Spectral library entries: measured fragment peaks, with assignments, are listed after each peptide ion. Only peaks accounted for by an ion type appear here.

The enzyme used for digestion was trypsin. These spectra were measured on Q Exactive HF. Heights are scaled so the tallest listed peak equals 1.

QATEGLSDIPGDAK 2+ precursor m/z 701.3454
129.102;0.28 (y1-H2O)
130.086;0.06 (y1-NH3)
147.113;0.09 (y1)
155.081;0.20 (int(PG))
172.107;0.17 (a2)
182.092;0.11 (b2-H2O)
183.076;0.09 (b2-NH3)
200.103;0.13 (b2)
213.086;0.05 (int(TE-H2O))
218.150;0.23 (y2)
231.097;0.06 (int(TE))
270.108;0.26 (int(PGD))
283.139;0.07 (b3-H2O)
284.122;0.12 (b3-NH3)
288.119;0.13 (int(TEG))
333.176;0.05 (y3)
341.145;0.20 (int(PGDA))
359.153;0.07 (int(ATEG))
390.197;0.05 (y4)
412.180;0.05 (b4-H2O)
487.250;1.00 (y5)
600.335;0.13 (y6)
715.359;0.05 (y7)
784.343;0.15 (b8-H2O)
802.392;0.15 (y8)
897.430;0.04 (b9-H2O)
915.483;0.04 (y9)
972.491;0.09 (y10)
Estimated confidence: 0.99